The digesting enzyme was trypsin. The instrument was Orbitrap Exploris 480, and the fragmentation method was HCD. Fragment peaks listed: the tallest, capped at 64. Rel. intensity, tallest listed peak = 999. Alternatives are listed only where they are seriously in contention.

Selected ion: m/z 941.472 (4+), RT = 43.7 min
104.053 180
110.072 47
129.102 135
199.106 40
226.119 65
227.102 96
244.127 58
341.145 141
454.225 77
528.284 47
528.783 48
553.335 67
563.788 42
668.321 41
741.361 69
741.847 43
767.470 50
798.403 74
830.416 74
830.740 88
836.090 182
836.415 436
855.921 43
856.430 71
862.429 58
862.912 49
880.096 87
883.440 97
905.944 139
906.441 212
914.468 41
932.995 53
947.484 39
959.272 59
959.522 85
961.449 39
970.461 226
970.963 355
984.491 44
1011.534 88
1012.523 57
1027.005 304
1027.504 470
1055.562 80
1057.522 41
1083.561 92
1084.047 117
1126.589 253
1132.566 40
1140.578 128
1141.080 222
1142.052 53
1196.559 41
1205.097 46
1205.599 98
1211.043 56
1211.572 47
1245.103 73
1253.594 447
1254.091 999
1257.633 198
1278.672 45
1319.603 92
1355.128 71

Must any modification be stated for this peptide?
Modifications to report: none.

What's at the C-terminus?
Arginine (R)

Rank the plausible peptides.
DKPLVTLNCAAMPENLLESELFGHEKGSFTGATSR [0.99]

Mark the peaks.
ion	m/z
y23++ isotope	1254.091
y19++ isotope	1027.504
y23++	1253.594
y18++ isotope	970.963
y19++	1027.005
b11	1126.589
y18++	970.461
y17++ isotope	906.441
b12	1257.633
y23+++	836.090
M immonium	104.053
internal-PEN	341.145
y17++	905.944
y11	1140.578
y22++ isotope	1205.599
y9	883.440
b2-NH3	227.102
y20++	1083.561
y10	1011.534
b10	1055.562
y23-NH3++	1245.103
y32++++	856.430
y14++	741.361
b5	553.335
b2-H2O	226.119
b2	244.127
y16++	862.429
b7	767.470
b10++ isotope	528.783
H immonium	110.072
b10++	528.284
y22++	1205.097
b16++	855.921
y22-NH3++	1196.559
b21-H2O++	1132.566
y27+++	961.449